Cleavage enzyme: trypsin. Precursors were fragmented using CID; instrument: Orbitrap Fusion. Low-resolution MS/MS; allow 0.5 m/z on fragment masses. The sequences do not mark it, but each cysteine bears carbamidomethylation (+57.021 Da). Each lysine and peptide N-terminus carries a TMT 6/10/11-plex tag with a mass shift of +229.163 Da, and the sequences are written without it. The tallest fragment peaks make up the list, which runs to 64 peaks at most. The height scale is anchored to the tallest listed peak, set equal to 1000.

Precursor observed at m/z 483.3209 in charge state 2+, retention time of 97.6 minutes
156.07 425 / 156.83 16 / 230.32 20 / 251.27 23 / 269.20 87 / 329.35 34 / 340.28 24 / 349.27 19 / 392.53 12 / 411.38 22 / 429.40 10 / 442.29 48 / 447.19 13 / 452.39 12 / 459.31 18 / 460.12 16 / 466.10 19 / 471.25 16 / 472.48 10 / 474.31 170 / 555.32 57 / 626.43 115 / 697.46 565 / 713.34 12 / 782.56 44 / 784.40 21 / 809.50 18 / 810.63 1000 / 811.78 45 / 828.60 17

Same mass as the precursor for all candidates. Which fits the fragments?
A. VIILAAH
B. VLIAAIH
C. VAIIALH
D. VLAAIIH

It is B, VLIAAIH.

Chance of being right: 99%
Peak labels: [(810.63, "b6"), (697.46, "b5"), (156.07, "y1"), (474.31, "p-H2O^2"), (626.43, "b4"), (269.20, "y2"), (555.32, "b3"), (442.29, "b2"), (811.78, "b6 M+1"), (782.56, "a6"), (329.35, "b1"), (340.28, "y3"), (251.27, "y2-H2O"), (411.38, "y4")]